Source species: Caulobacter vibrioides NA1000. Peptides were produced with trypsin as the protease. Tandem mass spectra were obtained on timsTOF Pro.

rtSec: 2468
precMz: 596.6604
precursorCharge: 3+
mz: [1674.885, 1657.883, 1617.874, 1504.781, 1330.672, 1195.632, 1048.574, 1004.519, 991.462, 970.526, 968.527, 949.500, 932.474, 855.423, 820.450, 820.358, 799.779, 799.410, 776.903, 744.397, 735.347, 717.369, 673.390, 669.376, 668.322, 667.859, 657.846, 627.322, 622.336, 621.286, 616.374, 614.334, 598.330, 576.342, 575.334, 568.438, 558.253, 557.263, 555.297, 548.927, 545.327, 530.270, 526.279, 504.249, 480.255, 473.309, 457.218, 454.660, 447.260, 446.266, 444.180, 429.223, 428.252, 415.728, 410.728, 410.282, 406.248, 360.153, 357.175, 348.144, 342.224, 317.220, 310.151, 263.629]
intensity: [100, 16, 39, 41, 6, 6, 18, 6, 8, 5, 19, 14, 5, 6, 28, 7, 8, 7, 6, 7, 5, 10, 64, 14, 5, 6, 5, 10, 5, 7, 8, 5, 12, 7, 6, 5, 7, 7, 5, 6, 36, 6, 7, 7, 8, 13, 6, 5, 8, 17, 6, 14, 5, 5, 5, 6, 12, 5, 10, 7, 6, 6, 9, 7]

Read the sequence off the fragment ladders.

For the precursor at m/z 596.6604 in charge state 3+, the neutral mass is 1786.959 Da.

With water plus a proton (19.018) as the starting point, the y ladder from the C-terminus reads:
y? 317.220: +298.202 = a stretch of undetermined residues
y? 446.266: +129.046 = E
y? 545.327: +99.061 = V
y? 616.374: +71.047 = A
y? 673.390: +57.016 = G
y? 820.450: +147.060 = F
y? 949.500: +129.050 = E
y? 1048.574: +99.074 = V
y? 1195.632: +147.058 = F
y? 1504.781: +309.149 = a stretch of undetermined residues
y? 1617.874: +113.093 = L/I
y? 1674.885: +57.011 = G
From: last y ion; to: whole peptide (MH+); difference: 113.08 = L/I

Partial sequence: LGL[309.149 Da]FVEFGAVE[298.202 Da]. Each L may be isoleucine.

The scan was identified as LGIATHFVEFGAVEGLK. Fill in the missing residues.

Gap 309.149 -> ATH (309.144)
Gap 298.202 -> GLK (298.200)
Total: 1786.962 Da calculated, 1786.959 Da from the precursor.

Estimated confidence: 0.99
Ion assignments: 310.15 [internal-ATH], 317.22 [y3], 357.18 [internal-GAVE], 410.73 [y8 2+], 428.25 [y4-H2O], 446.27 [y4], 457.22 [internal-ATHF], 545.33 [y5], 575.33 [b6-H2O], 598.33 [y11 2+], 616.37 [y6], 622.34 [b12 2+], 657.85 [y12-H2O 2+], 673.39 [y7], 717.37 [y13 2+], 820.45 [y8], 932.47 [y9-NH3], 949.50 [y9], 968.53 [b9], 1048.57 [y10], 1195.63 [y11], 1504.78 [y14], 1617.87 [y15], 1657.88 [y16-NH3], 1674.89 [y16]